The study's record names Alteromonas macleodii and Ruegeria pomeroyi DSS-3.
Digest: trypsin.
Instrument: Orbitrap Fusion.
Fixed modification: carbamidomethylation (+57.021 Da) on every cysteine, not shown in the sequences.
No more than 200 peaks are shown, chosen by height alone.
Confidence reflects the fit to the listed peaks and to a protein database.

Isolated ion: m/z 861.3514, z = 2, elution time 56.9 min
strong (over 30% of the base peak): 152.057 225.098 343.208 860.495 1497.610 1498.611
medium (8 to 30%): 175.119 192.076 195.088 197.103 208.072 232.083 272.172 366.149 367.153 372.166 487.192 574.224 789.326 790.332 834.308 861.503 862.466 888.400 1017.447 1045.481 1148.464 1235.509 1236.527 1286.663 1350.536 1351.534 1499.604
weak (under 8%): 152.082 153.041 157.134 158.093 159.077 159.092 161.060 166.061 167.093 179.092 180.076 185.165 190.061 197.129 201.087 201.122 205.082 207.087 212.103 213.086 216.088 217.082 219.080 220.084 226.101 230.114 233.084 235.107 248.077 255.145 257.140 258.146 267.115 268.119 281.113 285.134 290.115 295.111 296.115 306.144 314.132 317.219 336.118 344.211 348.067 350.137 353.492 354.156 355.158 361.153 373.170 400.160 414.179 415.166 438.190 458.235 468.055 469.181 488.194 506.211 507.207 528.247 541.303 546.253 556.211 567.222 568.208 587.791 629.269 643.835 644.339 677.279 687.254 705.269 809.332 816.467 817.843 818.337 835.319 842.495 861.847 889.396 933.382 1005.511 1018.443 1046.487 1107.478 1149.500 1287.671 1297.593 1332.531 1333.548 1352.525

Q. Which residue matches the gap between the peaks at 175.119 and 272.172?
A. The observed gap, 97.053, agrees with the residue mass of proline (P), 97.053.

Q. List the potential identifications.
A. SHFDSMEVGCNDAPR (0.99)

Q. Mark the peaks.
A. 175.12 -> y1; 272.17 -> y2; 343.21 -> y3; 458.24 -> y4; 789.33 -> y7; 888.40 -> y8; 1017.45 -> y9; 1235.51 -> y11; 1350.54 -> y12; 1497.61 -> y13; 817.84 -> y14²⁺; 225.10 -> b2; 372.17 -> b3; 487.19 -> b4; 574.22 -> b5; 705.27 -> b6; 834.31 -> b7; 933.38 -> b8; 158.09 -> y1-NH3; 255.15 -> y2-NH3; 1332.53 -> y12-H2O; 809.33 -> y14-NH3²⁺; 207.09 -> b2-H2O; 354.16 -> b3-H2O; 469.18 -> b4-H2O; 556.21 -> b5-H2O; 687.25 -> b6-H2O; 197.10 -> a2; 219.08 -> int SM; 257.14 -> int HF-CO; 285.13 -> int HF; 350.14 -> int FDS; 400.16 -> int HFD; 226.10 -> b2 M+1; 344.21 -> y3 M+1; 373.17 -> b3 M+1; 488.19 -> b4 M+1; 790.33 -> y7 M+1; 835.32 -> b7 M+1; 889.40 -> y8 M+1; 1018.44 -> y9 M+1; 1351.53 -> y12 M+1; 1498.61 -> y13 M+1; 1499.60 -> y13 M+2

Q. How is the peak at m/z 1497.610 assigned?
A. The ion observed at m/z 1497.610 is y13. It represents the last 13 residues (FDSMEVGCNDAPR), charge 1+.